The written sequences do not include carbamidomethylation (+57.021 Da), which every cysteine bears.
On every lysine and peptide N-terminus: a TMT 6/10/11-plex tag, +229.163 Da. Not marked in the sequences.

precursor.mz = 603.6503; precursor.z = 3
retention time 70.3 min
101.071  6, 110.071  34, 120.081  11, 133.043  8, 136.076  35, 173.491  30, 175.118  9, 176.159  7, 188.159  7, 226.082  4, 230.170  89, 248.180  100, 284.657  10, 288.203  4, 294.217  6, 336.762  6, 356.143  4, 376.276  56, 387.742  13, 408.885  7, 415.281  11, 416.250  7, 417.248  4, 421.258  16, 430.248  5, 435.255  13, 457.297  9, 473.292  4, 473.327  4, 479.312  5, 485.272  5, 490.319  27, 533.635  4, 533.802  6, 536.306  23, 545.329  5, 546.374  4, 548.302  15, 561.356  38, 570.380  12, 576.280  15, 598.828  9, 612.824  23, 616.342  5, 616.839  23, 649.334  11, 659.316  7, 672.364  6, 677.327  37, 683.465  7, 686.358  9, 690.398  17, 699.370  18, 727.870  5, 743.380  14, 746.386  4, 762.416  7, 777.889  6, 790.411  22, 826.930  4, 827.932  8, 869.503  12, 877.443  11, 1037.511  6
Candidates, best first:
1) WCTISNQEANK (prob. 99%)
Molecular formula: C72[13C]8H127N19[15N]2O24S
Precursor error: -0.1 ppm
Intensity explained: 38%
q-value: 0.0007
Measured neutral mass: 1807.929 Da
Stretches of unproven order: N6-Q7
Fragment assignments: Imm-Q = 101.071 | Imm-C(cam) = 133.043 | cleaved tag = 230.170 | y1 = 376.276 | b1 = 416.250 | y2-NH3 = 473.292 | y2 = 490.319 | y3 = 561.356 | b2 = 576.280 | a3 = 649.334 | b3-H2O = 659.316 | b3 = 677.327 | y4 = 690.398 | a4 = 762.416 | b4 = 790.411 | b5 = 877.443

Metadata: Source species: Sus scrofa domesticus. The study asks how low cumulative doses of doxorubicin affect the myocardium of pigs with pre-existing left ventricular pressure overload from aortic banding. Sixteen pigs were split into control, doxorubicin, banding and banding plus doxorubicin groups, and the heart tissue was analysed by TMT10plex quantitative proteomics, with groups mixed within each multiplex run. Conditions of this sample: strain: Large White; material: myocardial tissue. Protease: trypsin. MS2 spectra: HCD, acquired on Orbitrap Fusion.